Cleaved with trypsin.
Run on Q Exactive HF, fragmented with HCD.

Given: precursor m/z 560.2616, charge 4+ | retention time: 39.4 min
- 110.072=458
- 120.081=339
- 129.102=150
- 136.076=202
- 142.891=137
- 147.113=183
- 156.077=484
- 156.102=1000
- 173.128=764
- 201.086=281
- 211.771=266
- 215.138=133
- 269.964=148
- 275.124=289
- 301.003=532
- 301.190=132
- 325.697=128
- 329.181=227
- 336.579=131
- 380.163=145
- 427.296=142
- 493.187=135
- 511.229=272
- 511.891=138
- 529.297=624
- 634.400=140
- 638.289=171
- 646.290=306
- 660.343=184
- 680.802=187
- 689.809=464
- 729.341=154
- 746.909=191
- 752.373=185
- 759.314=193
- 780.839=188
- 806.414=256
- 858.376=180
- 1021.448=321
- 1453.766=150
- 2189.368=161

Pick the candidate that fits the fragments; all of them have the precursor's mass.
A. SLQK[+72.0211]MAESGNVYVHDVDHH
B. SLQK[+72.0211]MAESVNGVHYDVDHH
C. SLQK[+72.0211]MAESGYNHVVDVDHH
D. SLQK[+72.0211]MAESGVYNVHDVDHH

Best fit: A
Matched ions (b and y): 11 for A, 8 for B, 6 for C and 9 for D.

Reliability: high
Annotation:
- 173.13: a2
- 529.30: b4
- 156.08: y1
- 689.81: y12++
- 110.07: Imm-H
- 1021.45: y8
- 646.29: y11++
- 275.12: y2-H2O
- 201.09: int. AE
- 511.23: y8++
- 329.18: b3
- 136.08: Imm-Y
- 759.31: y6
- 780.84: y14-H2O++
- 680.80: y12-H2O++
- 660.34: b5
- 858.38: y7
- 380.16: y6++
- 301.19: a3